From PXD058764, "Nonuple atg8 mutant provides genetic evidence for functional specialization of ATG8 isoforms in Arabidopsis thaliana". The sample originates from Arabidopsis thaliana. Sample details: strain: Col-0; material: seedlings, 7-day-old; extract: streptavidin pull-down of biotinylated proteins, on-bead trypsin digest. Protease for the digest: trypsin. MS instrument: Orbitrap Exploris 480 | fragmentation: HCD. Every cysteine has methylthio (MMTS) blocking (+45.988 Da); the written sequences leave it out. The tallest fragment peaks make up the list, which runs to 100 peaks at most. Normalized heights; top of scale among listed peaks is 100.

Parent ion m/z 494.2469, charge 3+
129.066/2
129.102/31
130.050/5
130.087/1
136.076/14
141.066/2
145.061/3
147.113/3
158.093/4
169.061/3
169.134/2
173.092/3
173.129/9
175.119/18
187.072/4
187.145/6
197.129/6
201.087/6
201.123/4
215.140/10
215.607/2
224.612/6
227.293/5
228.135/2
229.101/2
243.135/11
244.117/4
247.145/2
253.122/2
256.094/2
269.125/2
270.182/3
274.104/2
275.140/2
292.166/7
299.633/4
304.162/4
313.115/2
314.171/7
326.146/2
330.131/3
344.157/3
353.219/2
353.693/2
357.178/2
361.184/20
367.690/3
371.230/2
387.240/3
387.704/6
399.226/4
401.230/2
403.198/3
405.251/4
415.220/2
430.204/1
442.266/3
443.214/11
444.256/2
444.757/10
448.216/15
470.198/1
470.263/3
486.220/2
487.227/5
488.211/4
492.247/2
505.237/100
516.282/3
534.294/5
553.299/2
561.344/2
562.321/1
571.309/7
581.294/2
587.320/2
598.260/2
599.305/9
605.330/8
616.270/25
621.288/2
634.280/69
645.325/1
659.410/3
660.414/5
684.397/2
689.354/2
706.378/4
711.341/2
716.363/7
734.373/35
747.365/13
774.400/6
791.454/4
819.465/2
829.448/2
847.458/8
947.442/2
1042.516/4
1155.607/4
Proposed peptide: YKLEAEIEGSGER (0.98)
Elemental formula: C63H101N17O24
Mass error: -1.1 ppm
Share of listed intensity explained: 71%
Backbone bonds with an ion: 11 of 12
Peak assignments: {"136.076": "Imm-Y", "145.061": "int(GS)", "158.093": "y1-NH3+", "169.061": "int(EG-H2O)", "173.092": "int(EA-CO)", "175.119": "y1+", "187.072": "int(EG)", "201.087": "int(EA)", "215.140": "int(LE-CO)", "215.607": "y4-H2O++", "224.612": "y4++", "243.135": "int(LE)", "244.117": "y5-H2O++", "253.122": "y5++", "256.094": "int(EGS-H2O)", "274.104": "int(EGS)", "275.140": "b2-NH3+", "292.166": "b2+", "304.162": "y2+", "314.171": "int(LEA)", "330.131": "int(EAE)", "344.157": "y3-NH3+", "353.219": "int(KLE-H2O)", "361.184": "y3+", "367.690": "b6++", "371.230": "int(KLE)", "387.240": "b3-H2O+", "405.251": "b3+", "430.204": "y4-H2O+", "442.266": "int(KLEA)", "443.214": "int(LEAE)", "448.216": "y4+", "487.227": "y5-H2O+", "488.211": "y5-NH3+", "505.237": "y5+", "516.282": "b4-H2O+", "534.294": "b4+", "587.320": "b5-H2O+", "605.330": "b5+", "616.270": "y6-H2O+", "634.280": "y6+", "706.378": "a6+", "716.363": "b6-H2O+", "734.373": "b6+", "747.365": "y7+", "819.465": "a7+", "829.448": "b7-H2O+", "847.458": "b7+", "947.442": "y9+"}